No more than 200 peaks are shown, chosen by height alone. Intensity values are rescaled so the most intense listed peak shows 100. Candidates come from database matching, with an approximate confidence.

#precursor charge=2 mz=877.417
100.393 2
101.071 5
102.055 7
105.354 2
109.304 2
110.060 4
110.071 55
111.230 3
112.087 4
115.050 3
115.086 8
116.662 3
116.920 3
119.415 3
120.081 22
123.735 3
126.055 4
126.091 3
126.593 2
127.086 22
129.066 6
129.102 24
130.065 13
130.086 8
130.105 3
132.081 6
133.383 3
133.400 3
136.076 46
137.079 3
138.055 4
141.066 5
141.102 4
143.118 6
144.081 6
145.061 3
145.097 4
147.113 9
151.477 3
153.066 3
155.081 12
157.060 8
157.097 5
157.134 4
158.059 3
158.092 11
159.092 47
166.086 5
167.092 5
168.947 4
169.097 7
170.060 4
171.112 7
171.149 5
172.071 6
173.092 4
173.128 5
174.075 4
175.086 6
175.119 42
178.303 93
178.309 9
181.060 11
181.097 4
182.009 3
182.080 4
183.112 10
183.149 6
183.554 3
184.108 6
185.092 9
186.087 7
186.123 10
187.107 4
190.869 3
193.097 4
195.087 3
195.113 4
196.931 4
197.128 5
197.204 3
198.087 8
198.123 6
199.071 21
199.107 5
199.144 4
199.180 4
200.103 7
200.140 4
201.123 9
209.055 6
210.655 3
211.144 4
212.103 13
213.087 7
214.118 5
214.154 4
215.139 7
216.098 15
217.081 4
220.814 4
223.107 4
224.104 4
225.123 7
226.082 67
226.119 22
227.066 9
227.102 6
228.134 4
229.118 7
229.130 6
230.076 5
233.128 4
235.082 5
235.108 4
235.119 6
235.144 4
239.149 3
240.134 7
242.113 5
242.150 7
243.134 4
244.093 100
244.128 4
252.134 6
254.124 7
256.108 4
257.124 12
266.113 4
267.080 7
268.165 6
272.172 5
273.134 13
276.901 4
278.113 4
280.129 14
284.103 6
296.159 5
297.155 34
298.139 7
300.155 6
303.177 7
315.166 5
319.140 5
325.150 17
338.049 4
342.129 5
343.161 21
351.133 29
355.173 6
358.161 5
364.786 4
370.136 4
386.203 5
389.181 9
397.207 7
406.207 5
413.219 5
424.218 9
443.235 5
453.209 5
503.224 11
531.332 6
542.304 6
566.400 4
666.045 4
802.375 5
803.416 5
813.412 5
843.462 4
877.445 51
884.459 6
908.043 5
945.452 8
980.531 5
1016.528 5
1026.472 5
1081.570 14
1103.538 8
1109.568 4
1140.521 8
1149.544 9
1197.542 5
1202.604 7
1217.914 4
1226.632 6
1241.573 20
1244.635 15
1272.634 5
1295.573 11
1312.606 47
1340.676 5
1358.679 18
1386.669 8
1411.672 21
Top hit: ENVVATNRPQYNWY
Estimated probability: 0.99
Alternatives: none
Modified residues: none
Formula: C79H112N22O24
Explained intensity: 32%
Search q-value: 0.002
Species: Scylla paramamosain
Neutral mass: 1752.819 Da
Cleavage: one end was not made by the enzyme
What each peak is:
244.093 b2
226.082 b2-H2O
159.092 immonium W
1312.606 y10
136.076 immonium Y
343.161 b3
1411.672 y11
1241.573 y9
1358.679 a12
325.150 b3-H2O
216.098 a2
1244.635 a11
1081.570 a10
1295.573 y10-NH3
503.224 internal-PQYN
389.181 internal-PQY
424.218 b4-H2O
227.066 b2-NH3
1386.669 b12
1140.521 y8
102.055 a1
884.459 b8
443.235 internal-ATNR
101.071 immonium Q
1272.634 b11
1026.472 y7
386.203 internal-VATN
315.166 a3
1109.568 b10
112.087 immonium R-NH3
182.080 y1
137.079 immonium Y 13C

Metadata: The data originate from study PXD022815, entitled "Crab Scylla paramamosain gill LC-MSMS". Species of origin: Scylla paramamosain. The sample was digested using trypsin. Mass spectrometer Orbitrap Fusion Lumos, fragmentation HCD.